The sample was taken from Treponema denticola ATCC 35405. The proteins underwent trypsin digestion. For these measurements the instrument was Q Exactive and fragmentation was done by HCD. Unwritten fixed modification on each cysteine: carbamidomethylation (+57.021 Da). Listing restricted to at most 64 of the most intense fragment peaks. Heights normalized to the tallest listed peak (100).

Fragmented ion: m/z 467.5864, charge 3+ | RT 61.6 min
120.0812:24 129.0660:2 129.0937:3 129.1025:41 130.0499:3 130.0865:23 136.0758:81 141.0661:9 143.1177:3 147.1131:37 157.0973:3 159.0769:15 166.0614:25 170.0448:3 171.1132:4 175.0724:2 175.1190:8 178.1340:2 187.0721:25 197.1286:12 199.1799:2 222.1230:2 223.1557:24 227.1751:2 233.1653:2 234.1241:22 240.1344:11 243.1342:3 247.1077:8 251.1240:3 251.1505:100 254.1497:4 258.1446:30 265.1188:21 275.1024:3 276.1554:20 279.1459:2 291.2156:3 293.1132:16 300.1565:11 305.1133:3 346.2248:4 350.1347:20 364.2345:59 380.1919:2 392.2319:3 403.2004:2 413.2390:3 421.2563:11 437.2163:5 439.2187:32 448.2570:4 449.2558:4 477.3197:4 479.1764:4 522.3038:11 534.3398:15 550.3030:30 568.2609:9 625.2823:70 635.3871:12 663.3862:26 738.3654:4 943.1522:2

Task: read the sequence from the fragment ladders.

The precursor, m/z 467.5864 with charge state 3+, has neutral mass 1399.737 Da.

Reading the y ions from the C-terminus, with water plus a proton (19.018) as the start:
y1 147.1131: +128.0953 = K
y2 276.1554: +129.0423 = E
y3 439.2187: +163.0633 = Y
y4 568.2609: +129.0422 = E
y5 625.2823: +57.0214 = G
y6 738.3654: +113.0831 = L/I
Final y -> MH+: 662.38 = unidentified residues

b series, read from the N-terminus, starting from a proton (1.007):
b2 251.1505: +250.1432 = a gap (could be H + L/I, in either order)
b3 364.2345: +113.0840 = L/I
b4 477.3197: +113.0852 = L/I
b5 534.3398: +57.0201 = G
b6 663.3862: +129.0464 = E

So far the sequence reads [250.1432 Da]LLGELGEYEK, with masses in place of the unread parts. L = Leu or Ile.

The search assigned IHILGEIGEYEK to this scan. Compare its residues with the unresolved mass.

Gap 250.1432 -> IH (250.143)
Calculated mass 1399.735 Da; observed 1399.737 Da.

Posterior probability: 0.99
Annotated peaks: {"b2": 251.1505, "Y immonium": 136.0758, "y5": 625.2823, "b3": 364.2345, "y1-H2O": 129.1025, "y1": 147.1131, "y3": 439.2187, "y2-H2O": 258.1446, "b6": 663.3862, "int(GE)": 187.0721, "a2": 223.1557, "y1-NH3": 130.0865, "int(EY-CO)": 265.1188, "y2": 276.1554, "int(GEY)": 350.1347, "int(EY)": 293.1132, "b5": 534.3398, "int(GE-CO)": 159.0769, "a6": 635.3871, "int(LGE)": 300.1565, "int(HILG)": 421.2563, "y4": 568.2609, "b3-H2O": 346.2248, "y6": 738.3654, "int(LG)": 171.1132, "int(GEYE)": 479.1764, "b4": 477.3197, "int(EY-H2O)": 275.1024, "int(ILGE)": 413.2390, "int(LG-CO)": 143.1177, "int(EI)": 243.1342, "int(IL-CO)": 199.1799, "int(IL)": 227.1751}